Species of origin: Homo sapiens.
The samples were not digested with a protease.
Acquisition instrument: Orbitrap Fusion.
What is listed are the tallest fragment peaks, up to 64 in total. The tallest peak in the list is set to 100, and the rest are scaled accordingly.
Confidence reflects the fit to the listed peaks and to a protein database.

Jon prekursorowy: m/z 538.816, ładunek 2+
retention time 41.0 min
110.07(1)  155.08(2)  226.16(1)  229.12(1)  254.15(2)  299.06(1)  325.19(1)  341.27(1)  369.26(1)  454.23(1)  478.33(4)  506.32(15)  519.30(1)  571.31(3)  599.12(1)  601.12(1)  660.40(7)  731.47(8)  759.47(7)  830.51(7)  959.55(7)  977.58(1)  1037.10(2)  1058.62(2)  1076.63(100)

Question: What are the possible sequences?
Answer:
1) RLVHPGVAEV (0.99)

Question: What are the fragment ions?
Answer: imm(H) (110.07), y2-H2O (229.12), int(PGV) (254.15), int(PGVA) (325.19), a3 (341.27), b3 (369.26), int(PGVAE) (454.23), a4 (478.33), b4 (506.32), y6 (571.31), b6 (660.40), a7 (731.47), b7 (759.47), b8 (830.51), b9 (959.55), prec (1076.63)

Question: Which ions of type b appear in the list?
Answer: b3, b4, b6, b7, b8 and b9.

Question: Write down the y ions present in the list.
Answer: y6.